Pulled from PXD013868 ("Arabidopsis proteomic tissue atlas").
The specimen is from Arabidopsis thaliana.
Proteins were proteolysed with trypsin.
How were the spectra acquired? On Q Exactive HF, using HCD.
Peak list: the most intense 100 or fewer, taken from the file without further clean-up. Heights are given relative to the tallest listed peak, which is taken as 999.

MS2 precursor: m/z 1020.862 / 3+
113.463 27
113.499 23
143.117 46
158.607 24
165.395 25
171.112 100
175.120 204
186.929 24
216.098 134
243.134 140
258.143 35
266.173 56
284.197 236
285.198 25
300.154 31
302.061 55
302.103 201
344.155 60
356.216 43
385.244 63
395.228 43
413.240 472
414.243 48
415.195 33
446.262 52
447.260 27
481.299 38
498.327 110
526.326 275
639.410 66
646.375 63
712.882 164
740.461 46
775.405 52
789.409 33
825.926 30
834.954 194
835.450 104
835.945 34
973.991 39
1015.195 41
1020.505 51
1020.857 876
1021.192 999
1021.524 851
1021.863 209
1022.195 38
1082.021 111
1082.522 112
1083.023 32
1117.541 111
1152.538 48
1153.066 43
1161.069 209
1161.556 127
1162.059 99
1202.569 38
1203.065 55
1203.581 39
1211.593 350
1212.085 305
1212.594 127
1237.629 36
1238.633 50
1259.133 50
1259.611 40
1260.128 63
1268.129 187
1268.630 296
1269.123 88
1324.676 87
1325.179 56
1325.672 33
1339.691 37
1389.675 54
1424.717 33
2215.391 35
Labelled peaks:
- 175.120: y1
- 266.173: y4++
- 646.375: y5
- 775.405: y6
- 712.882: y12++
- 834.954: y14++
- 973.991: y16++
- 1082.021: y18++
- 1117.541: y19++
- 1161.069: y20++
- 1211.593: y21++
- 1268.129: y22++
- 1324.676: y23++
- 171.112: b2
- 284.197: b3
- 413.240: b4
- 526.326: b5
- 639.410: b6
- 740.461: b7
- 1152.538: y20-NH3++
- 1202.569: y21-H2O++
- 1259.133: y22-H2O++
- 1259.611: y22-NH3++
- 395.228: b4-H2O
- 143.117: a2
- 385.244: a4
- 498.327: a5
- 1015.195: parent-NH3+++
- 1020.857: parent+++
- 243.134: internal-LE
- 285.198: b3 13C
- 414.243: b4 13C
- 835.450: y14++ 13C
- 835.945: y14++ 13C2
- 1021.192: parent+++ 13C
- 1021.524: parent+++ 13C2
- 1021.863: parent+++ 13C3
- 1082.522: y18++ 13C
- 1083.023: y18++ 13C2
- 1203.065: y21-H2O++ 13C
- 1212.085: y21++ 13C
- 1212.594: y21++ 13C2
- 1268.630: y22++ 13C
- 1269.123: y22++ 13C2
- 1325.179: y23++ 13C
- 1325.672: y23++ 13C2
Best hit: GLLEILTSASEYDMIPIRPGEEDTVRR
Certainty: firm, 99%
Modifications: none
Matched intensity: 83%
Measured neutral mass: 3059.564 Da
Order not fixed by the main ion series: G1-L2, S10-E11, Y12-D13, M14-I15, P16-E21, T24-R26